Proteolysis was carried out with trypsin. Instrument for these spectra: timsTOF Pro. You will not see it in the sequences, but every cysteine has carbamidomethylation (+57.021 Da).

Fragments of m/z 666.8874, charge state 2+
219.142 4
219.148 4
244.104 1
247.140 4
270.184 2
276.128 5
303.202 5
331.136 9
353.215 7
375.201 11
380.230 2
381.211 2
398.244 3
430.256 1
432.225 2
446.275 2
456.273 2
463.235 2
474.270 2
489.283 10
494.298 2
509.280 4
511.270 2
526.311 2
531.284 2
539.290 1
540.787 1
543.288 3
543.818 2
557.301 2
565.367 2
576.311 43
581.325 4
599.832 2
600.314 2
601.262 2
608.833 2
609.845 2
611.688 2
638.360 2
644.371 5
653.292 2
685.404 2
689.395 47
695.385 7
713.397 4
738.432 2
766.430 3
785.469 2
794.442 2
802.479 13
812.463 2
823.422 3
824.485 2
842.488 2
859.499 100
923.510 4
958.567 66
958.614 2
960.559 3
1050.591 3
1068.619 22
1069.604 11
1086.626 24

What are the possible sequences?
VFQVGIISWGVK
Reliability: 99%

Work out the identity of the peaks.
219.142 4 ?
219.148 4 a(2)
244.104 1 ?
247.140 4 b(2)
270.184 2 ?
276.128 5 ?
303.202 5 y(3)
331.136 9 ?
353.215 7 ?
375.201 11 b(3)
380.230 2 ?
381.211 2 ?
398.244 3 ?
430.256 1 y(8) 2+
432.225 2 internal FQVG
446.275 2 a(4)
456.273 2 ?
463.235 2 ?
474.270 2 b(4)
489.283 10 y(4)
494.298 2 ?
509.280 4 ?
511.270 2 ?
526.311 2 ?
531.284 2 ?
539.290 1 ?
540.787 1 ?
543.288 3 ?
543.818 2 y(10) 2+
557.301 2 ?
565.367 2 ?
576.311 43 y(5)
581.325 4 ?
599.832 2 ?
600.314 2 ?
601.262 2 ?
608.833 2 y(11)-NH3 2+
609.845 2 ?
611.688 2 ?
638.360 2 ?
644.371 5 b(6)
653.292 2 ?
685.404 2 ?
689.395 47 y(6)
695.385 7 ?
713.397 4 ?
738.432 2 ?
766.430 3 ?
785.469 2 ?
794.442 2 ?
802.479 13 y(7)
812.463 2 ?
823.422 3 ?
824.485 2 ?
842.488 2 ?
859.499 100 y(8)
923.510 4 ?
958.567 66 y(9)
958.614 2 ?
960.559 3 ?
1050.591 3 ?
1068.619 22 y(10)-H2O
1069.604 11 ?
1086.626 24 y(10)

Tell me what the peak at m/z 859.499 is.
The identity of the m/z 859.499 peak is y(8): the last 8 residues (GIISWGVK), charge 1+.